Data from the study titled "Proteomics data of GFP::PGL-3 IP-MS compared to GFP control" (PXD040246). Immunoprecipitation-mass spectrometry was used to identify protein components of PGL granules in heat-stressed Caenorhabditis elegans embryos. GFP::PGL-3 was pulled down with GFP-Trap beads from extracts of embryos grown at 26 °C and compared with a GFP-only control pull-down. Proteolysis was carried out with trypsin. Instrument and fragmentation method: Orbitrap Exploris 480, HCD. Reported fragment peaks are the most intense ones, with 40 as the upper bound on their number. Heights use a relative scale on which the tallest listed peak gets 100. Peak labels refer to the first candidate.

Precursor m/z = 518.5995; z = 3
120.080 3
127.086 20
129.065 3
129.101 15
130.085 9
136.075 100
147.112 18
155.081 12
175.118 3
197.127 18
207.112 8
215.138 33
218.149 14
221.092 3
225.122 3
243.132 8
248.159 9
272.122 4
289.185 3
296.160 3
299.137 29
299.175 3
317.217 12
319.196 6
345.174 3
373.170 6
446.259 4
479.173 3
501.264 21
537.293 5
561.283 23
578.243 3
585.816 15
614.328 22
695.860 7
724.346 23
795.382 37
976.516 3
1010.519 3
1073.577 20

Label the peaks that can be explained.
147.112 → y1
218.149 → y2
289.185 → y3
976.516 → y9
1073.577 → y10
537.293 → y10++
585.816 → y11++
614.328 → y12++
695.860 → y13++
129.101 → y1-H2O
130.085 → y1-NH3
299.137 → a2
127.086 → internal GP-CO
155.081 → internal GP
197.127 → internal TL-H2O
215.138 → internal TL
221.092 → internal YG
296.160 → internal PPT
345.174 → internal KDT
373.170 → internal EKD
136.075 → immonium Y

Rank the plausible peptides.
* YYGPPTEKDTLAAK 99%